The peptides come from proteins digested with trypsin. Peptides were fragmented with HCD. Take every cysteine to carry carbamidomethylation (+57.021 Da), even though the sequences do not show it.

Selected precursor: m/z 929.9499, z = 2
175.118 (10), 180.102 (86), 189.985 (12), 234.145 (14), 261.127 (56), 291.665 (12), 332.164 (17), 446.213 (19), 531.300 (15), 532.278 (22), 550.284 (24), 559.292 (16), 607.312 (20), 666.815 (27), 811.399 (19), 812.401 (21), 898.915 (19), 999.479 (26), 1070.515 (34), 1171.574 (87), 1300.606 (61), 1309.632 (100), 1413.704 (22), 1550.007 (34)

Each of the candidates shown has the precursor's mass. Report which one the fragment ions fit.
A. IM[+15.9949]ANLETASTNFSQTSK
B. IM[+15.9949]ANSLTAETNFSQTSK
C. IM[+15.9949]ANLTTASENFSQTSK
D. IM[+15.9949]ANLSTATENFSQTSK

Best fit: A
Matched fragment ions of the b and y series: 13 for A, 8 for B, 10 for C and 10 for D.

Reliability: 99%
Annotation: 234.145: y2, 261.127: b2, 332.164: b3, 446.213: b4, 531.300: a5, 532.278: y5-H2O, 550.284: y5, 559.292: b5, 811.399: y7, 999.479: y9, 1070.515: y10, 1171.574: y11, 1300.606: y12, 1309.632: b12, 1413.704: y13